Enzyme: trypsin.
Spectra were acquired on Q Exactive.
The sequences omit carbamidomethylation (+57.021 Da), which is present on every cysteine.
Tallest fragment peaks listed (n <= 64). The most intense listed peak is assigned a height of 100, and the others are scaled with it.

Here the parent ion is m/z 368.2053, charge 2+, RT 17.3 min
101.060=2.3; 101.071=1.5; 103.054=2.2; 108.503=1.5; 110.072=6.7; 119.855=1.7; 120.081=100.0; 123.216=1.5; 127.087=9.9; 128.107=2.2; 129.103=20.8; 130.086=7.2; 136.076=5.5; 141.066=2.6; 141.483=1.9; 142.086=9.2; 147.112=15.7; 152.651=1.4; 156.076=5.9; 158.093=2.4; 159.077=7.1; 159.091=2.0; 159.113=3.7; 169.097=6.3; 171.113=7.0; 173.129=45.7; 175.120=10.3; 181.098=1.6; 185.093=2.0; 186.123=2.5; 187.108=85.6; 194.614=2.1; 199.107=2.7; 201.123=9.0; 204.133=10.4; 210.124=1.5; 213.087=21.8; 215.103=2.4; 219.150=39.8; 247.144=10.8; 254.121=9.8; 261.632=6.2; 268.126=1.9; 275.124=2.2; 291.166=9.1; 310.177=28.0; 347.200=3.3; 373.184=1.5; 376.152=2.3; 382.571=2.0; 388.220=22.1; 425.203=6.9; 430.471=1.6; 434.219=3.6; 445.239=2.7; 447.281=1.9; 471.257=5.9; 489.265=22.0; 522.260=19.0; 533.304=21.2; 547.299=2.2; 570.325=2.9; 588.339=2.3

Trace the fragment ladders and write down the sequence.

The precursor at m/z 368.2053, charge 2+, has a neutral mass of 734.396 Da.

Take water plus a proton (19.018) as the start and read the y series from the C-terminus:
y1 147.112: +128.094 = K
y2 204.133: +57.021 = G
y3 291.166: +87.033 = S
y4 388.220: +97.054 = P
y5 489.265: +101.045 = T
y6 588.339: +99.074 = V
MH+ - last y ion: 147.06 = F

Starting from a proton (1.007), the b series reads from the N-terminus:
b2 247.144: +246.137 = perhaps F + V (order unknown)
b4 445.239: +198.095 = perhaps P + T (order unknown)
Subtracting water and the last b ion from MH+: 272.15 = a stretch of undetermined residues

Match = FVTPSGK, mass (calc.) = 734.396 Da.

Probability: 99%
Fragment assignments:
imm F: 120.081
y2-NH3: 187.108
internal VT-CO: 173.129
a2: 219.150
y4: 388.220
y5: 489.265
y1-H2O: 129.103
y1: 147.112
b2: 247.144
y2: 204.133
y3: 291.166
internal VT: 201.123
y1-NH3: 130.086
internal TP-CO: 171.113
y5-H2O: 471.257
y6-H2O: 570.325
internal TP: 199.107
b4: 445.239
y2-H2O: 186.123
y6: 588.339
y4^2: 194.614
internal PS: 185.093
internal TP-H2O: 181.098